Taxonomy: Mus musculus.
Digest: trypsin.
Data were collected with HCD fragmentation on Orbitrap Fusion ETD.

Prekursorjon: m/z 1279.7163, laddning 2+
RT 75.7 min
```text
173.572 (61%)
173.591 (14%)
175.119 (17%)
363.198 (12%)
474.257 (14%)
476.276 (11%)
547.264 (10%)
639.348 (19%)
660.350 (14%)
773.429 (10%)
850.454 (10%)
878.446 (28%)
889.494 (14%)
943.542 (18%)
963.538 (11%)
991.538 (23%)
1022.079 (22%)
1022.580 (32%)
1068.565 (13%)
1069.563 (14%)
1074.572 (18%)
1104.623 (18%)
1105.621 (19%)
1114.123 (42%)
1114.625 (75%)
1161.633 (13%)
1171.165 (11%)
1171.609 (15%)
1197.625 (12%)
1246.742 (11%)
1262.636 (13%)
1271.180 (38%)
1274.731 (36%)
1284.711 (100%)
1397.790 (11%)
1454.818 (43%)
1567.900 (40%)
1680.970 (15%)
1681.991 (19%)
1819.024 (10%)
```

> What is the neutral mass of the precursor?
2557.418 Da, i.e. (m/z − 1.00728) × 2.

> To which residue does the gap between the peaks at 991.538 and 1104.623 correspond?
gap=113.085; residue=leucine or isoleucine (L/I); residue mass=113.084

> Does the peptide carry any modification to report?
No reportable modification.

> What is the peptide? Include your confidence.
FALPSPQHILGLPIGQHIYLSTR 99%

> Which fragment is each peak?
175.12 (y1), 363.20 (y3), 547.26 (internal-PSPQH), 639.35 (y5), 660.35 (internal-PSPQHI), 850.45 (a8), 878.45 (b8), 889.49 (y7), 963.54 (a9), 991.54 (b9), 1022.08 (y18++), 1022.58 (y18++ 13C), 1074.57 (y9), 1104.62 (b10), 1105.62 (y20-NH3++), 1114.12 (y20++), 1114.63 (y20++ 13C), 1161.63 (b11), 1274.73 (b12), 1284.71 (y11), 1397.79 (y12), 1454.82 (y13), 1567.90 (y14), 1680.97 (y15)

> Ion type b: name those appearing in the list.
b8, b9, b10, b11 and b12.